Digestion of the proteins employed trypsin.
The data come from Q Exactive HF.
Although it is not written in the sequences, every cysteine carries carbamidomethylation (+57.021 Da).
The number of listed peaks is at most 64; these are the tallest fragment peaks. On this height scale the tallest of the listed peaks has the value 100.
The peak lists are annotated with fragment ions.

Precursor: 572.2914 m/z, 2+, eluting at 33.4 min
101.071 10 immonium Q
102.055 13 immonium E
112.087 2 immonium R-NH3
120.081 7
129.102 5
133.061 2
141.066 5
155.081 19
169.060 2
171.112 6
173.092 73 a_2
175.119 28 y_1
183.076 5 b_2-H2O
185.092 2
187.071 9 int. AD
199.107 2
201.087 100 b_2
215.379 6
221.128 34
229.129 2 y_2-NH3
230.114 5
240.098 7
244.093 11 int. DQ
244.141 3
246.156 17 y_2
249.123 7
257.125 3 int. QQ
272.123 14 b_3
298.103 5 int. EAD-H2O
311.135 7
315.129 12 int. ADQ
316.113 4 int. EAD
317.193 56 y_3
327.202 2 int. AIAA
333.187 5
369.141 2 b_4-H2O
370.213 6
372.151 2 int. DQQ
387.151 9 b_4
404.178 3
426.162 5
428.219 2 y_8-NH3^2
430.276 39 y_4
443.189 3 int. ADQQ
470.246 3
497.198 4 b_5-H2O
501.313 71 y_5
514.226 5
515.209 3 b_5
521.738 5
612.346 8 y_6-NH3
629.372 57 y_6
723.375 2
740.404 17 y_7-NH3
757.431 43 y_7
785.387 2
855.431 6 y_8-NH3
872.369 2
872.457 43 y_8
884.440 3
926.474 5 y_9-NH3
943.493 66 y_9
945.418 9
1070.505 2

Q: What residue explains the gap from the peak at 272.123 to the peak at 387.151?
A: The gap equals 115.028 and corresponds to aspartate (D), which has a residue mass of 115.027.

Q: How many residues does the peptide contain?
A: 11 residues.

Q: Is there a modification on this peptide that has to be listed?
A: No, nothing to report.

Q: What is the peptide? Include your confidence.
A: AEADQQAIAAR
Chance of being right: 0.99

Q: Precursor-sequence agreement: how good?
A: Referenced to the computed m/z of 572.2913, the error is +0.2 ppm.

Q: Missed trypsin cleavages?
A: None present.

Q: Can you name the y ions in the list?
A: y1, y2, y3, y4, y5, y6, y7, y8 and y9.

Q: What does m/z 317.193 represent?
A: The m/z 317.193 peak is y_3, meaning the last 3 residues (AAR), charge 1+.